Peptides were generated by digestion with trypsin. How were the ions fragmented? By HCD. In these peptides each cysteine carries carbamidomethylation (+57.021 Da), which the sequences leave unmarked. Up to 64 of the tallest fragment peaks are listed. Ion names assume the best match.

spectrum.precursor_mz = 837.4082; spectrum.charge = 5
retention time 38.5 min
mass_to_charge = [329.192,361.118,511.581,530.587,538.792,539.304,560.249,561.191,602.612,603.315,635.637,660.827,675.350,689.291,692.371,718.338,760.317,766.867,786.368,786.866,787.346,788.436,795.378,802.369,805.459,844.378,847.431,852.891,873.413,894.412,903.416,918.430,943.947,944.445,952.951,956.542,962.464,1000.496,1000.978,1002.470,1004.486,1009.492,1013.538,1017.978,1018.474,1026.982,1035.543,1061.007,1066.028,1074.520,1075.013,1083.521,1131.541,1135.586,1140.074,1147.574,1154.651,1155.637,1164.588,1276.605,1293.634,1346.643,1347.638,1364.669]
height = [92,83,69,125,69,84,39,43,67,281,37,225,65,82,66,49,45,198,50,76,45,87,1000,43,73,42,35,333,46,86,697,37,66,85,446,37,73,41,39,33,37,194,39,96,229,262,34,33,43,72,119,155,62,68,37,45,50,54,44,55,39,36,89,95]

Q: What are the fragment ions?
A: {"y3 +PGR": 329.192, "y9^2": 538.792, "y10^2 +E": 603.315, "y11^2 +D": 660.827, "y12^2 +D": 718.338, "y13^2 +P": 766.867, "y13^3": 511.581, "y14^2 +G": 795.378, "y14^3": 530.587, "y15^2 +D": 852.891, "y16^2 +T": 903.416, "y16^3": 602.612, "y17^2 +V": 952.951, "y17^3": 635.637, "y18^2 +L": 1009.492, "y19^2 +I": 1066.028, "b6": 692.371, "b7 +L": 805.459, "b9 +TE": 1035.543, "b10 +E": 1164.588, "b11 +E": 1293.634, "b12 +A": 1364.669, "b17^2": 962.464, "b18^2 +E": 1026.982, "b19^2 +I": 1083.521, "b20^2 +L": 1140.074, "y14-H2O^2": 786.368, "y14-NH3^2": 786.866, "y15-NH3^2": 844.378, "y16-H2O^2": 894.412, "y17-H2O^2": 943.947, "y17-NH3^2": 944.445, "y18-NH3^2": 1000.978, "b6-NH3": 675.350, "b7-NH3": 788.436, "b11-NH3": 1276.605, "b12-NH3": 1347.638, "b16-NH3^2": 918.430, "b18-H2O^2": 1017.978, "b18-NH3^2": 1018.474, "b19-H2O^2": 1074.520, "b19-NH3^2": 1075.013, "b20-NH3^2": 1131.541, "internal AEC": 361.118}

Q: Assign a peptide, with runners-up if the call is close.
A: {"QLVDHVLTEEEAKAECAEILVTDGPDDEGKMFQRPGR": "99%"}

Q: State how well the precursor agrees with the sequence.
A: Using the theoretical m/z of 837.4072, one obtains an error of +1.2 ppm.

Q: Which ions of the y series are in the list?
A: y3, y9, y10, y11, y12, y13, y14, y15, y16, y17, y18 and y19.